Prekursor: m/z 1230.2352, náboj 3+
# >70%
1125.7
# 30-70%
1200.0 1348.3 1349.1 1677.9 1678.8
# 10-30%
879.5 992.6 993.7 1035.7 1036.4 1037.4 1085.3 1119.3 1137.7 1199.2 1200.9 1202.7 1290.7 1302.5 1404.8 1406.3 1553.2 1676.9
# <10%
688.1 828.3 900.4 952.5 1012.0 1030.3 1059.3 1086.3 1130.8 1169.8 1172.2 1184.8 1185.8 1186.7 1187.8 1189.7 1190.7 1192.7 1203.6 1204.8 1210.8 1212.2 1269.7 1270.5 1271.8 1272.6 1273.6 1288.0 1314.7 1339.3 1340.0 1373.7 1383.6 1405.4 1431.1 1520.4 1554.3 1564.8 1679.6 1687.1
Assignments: 1200.0 y22(2+), 992.6 b9, 1085.3 y9, 1302.5 b25(2+), 993.7 b9 isotope, 1202.7 b11, 879.5 b8, 1192.7 b23-H2O(2+), 1184.8 b11-H2O or y10, 900.4 b17(2+), 1405.4 y26(2+), 1086.3 y9 isotope, 1203.6 b11 isotope, 1431.1 b28(2+), 828.3 y6, 1271.8 b12-H2O, 1383.6 y12-H2O
Putative peptide: SDIVIHTILPLSPQGEVCDVNGNCVDAADDEM[Oxidation]FR
How sure: 0.90
Runners-up: -
Elemental formula: C155H246N42O56S3
Calculated mass: 3687.6855 Da
Precursor error: -0.5 ppm
Explained intensity: 25%
Source protein: F-ATPase gamma subunit (KP509_22G059100, A0A8T2S5K9)
Order not shown by the fragments: S1-I8, P10-L11, P13-V17, C18-V25, D26-A28, D29-R34

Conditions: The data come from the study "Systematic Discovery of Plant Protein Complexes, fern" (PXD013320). Biological source: Ceratopteris richardii. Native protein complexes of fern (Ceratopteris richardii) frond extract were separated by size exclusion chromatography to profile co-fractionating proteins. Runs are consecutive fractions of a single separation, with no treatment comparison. Enzyme: trypsin. The spectra were recorded on Orbitrap Fusion. MS2 resolution: low (0.5 m/z tolerance).